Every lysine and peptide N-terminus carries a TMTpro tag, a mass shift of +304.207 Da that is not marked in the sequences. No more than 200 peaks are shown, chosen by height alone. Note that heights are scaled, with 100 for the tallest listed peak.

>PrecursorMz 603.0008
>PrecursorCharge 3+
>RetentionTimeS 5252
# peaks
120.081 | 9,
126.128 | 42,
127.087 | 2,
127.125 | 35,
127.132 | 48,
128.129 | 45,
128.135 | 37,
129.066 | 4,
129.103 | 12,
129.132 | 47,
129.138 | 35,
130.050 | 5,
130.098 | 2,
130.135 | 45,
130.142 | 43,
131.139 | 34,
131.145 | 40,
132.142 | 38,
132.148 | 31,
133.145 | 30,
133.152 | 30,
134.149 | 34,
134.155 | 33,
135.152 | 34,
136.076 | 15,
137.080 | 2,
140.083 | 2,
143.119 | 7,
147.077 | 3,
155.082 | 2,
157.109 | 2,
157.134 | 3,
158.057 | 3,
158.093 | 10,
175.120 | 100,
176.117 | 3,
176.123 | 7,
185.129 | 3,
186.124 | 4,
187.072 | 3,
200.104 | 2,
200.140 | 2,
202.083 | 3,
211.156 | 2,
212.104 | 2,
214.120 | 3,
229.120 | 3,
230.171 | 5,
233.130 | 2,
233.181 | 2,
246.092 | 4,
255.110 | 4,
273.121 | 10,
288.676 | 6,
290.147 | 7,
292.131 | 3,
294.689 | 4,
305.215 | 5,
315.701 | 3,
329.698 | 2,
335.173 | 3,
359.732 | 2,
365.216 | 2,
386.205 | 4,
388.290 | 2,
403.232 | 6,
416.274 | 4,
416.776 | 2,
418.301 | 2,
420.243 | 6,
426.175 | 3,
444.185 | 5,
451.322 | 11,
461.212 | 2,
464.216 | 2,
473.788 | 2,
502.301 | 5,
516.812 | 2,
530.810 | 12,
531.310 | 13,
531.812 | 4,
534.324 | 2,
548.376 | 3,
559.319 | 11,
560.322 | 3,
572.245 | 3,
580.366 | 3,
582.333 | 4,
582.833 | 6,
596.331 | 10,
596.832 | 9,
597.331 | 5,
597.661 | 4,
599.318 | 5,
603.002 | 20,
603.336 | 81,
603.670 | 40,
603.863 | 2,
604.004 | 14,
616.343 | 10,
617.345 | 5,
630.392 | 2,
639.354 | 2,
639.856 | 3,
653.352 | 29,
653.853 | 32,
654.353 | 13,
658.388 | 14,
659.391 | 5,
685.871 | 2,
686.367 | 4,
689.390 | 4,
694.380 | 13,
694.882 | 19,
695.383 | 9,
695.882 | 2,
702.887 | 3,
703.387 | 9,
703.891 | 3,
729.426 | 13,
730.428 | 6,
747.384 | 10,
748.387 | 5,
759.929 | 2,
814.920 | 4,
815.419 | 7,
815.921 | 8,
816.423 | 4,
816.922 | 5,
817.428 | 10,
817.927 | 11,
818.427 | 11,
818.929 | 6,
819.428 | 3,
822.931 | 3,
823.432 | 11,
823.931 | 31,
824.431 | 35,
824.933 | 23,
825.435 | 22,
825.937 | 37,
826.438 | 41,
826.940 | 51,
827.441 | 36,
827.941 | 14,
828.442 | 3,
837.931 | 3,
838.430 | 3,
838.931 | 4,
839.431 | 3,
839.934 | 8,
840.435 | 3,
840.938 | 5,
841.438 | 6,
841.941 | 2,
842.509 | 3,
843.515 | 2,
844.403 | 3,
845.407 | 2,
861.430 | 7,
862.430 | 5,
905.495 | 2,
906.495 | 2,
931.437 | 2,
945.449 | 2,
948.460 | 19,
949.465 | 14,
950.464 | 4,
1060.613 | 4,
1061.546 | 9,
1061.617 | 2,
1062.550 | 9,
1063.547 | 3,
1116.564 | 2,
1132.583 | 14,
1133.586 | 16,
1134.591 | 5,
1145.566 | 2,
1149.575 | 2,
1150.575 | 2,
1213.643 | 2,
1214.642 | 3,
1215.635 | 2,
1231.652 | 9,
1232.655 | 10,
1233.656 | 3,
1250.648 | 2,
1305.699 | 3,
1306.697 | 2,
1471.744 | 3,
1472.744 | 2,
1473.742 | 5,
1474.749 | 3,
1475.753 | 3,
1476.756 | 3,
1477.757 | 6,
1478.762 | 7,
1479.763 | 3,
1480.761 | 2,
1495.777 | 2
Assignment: DRVALSNMNVIDR
ID confidence: 0.99
Monoisotopic mass: 1805.9743 Da
Mass error: +3.5 ppm
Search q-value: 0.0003
Protein's organism: Mus musculus
Neutral mass: 1805.981 Da
Peak labels: 126.128 (tag reporter), 127.125 (tag reporter), 127.132 (tag reporter), 128.129 (tag reporter), 128.135 (tag reporter), 129.132 (tag reporter), 129.138 (tag reporter), 130.135 (tag reporter), 130.142 (tag reporter), 131.139 (tag reporter), 131.145 (tag reporter), 132.142 (tag reporter), 132.148 (tag reporter), 133.145 (tag reporter), 133.152 (tag reporter), 134.149 (tag reporter), 134.155 (tag reporter), 135.152 (tag reporter), 157.109 (y1-H2O), 158.093 (y1-NH3), 175.120 (y1), 176.123 (y1 isotope), 273.121 (y2-NH3), 288.676 (b2++), 290.147 (y2), 305.215 (cleaved tag), 329.698 (b3-NH3++), 365.216 (b4-NH3++), 386.205 (y3-NH3), 403.232 (y3), 420.243 (b1), 473.788 (b6++), 502.301 (y4), 530.810 (b7++), 531.310 (b7++ isotope), 531.812 (b7++ 2nd isotope), 559.319 (b2-NH3), 560.322 (b2-NH3 isotope), 596.331 (b8++), 596.832 (b8++ isotope), 597.331 (b8++ 2nd isotope), 599.318 (y5-NH3), 603.002 (precursor+++), 616.343 (y5), 617.345 (y5 isotope), 653.352 (b9++), 653.853 (b9++ isotope), 654.353 (b9++ 2nd isotope), 658.388 (b3-NH3), 659.391 (b3-NH3 isotope), 685.871 (y12-NH3++), 694.380 (y12++), 694.882 (y12++ isotope), 695.383 (y12++ 2nd isotope), 695.882 (y12++ 3rd isotope), 702.887 (b10++), 729.426 (b4-NH3), 730.428 (b4-NH3 isotope), 747.384 (y6), 748.387 (y6 isotope), 842.509 (b5-NH3), 843.515 (b5-NH3 isotope), 844.403 (y7-NH3), 845.407 (y7-NH3 isotope), 861.430 (y7), 862.430 (y7 isotope), 931.437 (y8-NH3), 948.460 (y8), 949.465 (y8 isotope), 950.464 (y8 2nd isotope), 1060.613 (b7), 1061.546 (y9), 1061.617 (b7 isotope), 1062.550 (y9 isotope), 1063.547 (y9 2nd isotope), 1132.583 (y10), 1133.586 (y10 isotope), 1134.591 (y10 2nd isotope), 1213.643 (y11-H2O), 1231.652 (y11), 1232.655 (y11 isotope), 1233.656 (y11 2nd isotope), 1305.699 (b9), 1306.697 (b9 isotope)

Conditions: The sample is from Mus musculus. Sample details: run type: fraction series; material: hippocampus; fraction: 40. The protease used was trypsin. Spectra were acquired by HCD fragmentation; the instrument was Orbitrap Exploris 480.